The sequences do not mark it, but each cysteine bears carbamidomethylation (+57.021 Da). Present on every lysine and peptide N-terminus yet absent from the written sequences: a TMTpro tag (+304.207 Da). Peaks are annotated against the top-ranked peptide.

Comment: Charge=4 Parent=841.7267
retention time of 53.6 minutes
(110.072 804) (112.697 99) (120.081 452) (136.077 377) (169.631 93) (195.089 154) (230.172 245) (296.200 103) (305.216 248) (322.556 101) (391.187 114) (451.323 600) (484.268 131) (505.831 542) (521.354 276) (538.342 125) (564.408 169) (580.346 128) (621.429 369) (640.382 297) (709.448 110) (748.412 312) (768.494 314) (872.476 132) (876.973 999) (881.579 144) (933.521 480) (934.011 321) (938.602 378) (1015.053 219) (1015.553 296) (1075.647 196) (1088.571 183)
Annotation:
m/z 110.072: immonium H
m/z 120.081: immonium F
m/z 136.077: immonium Y
m/z 195.089: internal HG
m/z 305.216: intact tag
m/z 451.323: y1
m/z 505.831: b4++
m/z 538.342: y7++
m/z 564.408: y2
m/z 621.429: y3
m/z 640.382: b7++
m/z 748.412: b9++
m/z 768.494: y4
m/z 876.973: b11++
m/z 881.579: y5
m/z 933.521: b12++
m/z 938.602: y6
m/z 1015.053: b13++
m/z 1015.553: b13++ isotope
m/z 1075.647: y7
m/z 1088.571: b14++
Proposed sequence: VSSKPGDTDQEIYFIHGLFGIK - 99%
Modifications: only the fixed ones
Theoretical neutral mass: 3362.8696 Da
Error: +2.4 ppm
Cleavages seen: 14 of 21
Species: Mus musculus
Precursor neutral mass: 3362.878 Da
Stretches of unproven order: V1-K4, P5-D7, T8-D9, Q10-E11

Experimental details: The origin of the sample is Mus musculus. Experimental condition: material: medial prefrontal cortex. Enzyme used for proteolysis: trypsin. The instrument used was Orbitrap Fusion Lumos.